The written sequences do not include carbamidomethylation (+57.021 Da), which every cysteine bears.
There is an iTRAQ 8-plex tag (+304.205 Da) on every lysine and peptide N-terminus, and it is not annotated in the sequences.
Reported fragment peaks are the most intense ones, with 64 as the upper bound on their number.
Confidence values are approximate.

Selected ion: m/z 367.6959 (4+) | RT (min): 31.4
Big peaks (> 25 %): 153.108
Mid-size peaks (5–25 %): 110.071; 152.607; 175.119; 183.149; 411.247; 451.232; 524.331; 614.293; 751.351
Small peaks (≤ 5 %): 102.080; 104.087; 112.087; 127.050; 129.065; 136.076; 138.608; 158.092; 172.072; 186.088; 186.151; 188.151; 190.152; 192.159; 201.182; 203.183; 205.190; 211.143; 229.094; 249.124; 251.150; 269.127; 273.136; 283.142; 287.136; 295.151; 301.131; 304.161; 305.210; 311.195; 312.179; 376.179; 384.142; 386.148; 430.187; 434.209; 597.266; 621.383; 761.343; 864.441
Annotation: y1 175.119, y2 304.161, y3 451.232, y4 614.293, y5 751.351, y5^2+ 376.179, y6 864.441, y1-17 158.092, y2-17 287.136, y4-17 597.266, internal-GGN 229.094, imm(H) 110.071, imm(R-17) 112.087, imm(Y) 136.076, tag ion 305.210
Peptide candidates:
1. AGGNLHYFER (very strong, 99%)
Elemental formula: C59[13C]7H98N19[15N]O18
Monoisotopic mass: 1466.7573 Da
Error: -1.9 ppm
Matched intensity: 30%
Bond coverage: 6 of 9
Neutral mass: 1466.754 Da

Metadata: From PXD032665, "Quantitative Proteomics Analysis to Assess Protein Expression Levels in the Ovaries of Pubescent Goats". Sampled organism(s): Capra hircus. Experimental condition: strain: Anhui white goat; material: ovary; itraq mix: prepubertal and pubertal ovaries. The sample was digested using trypsin. Measurements were performed with Q Exactive HF as the instrument.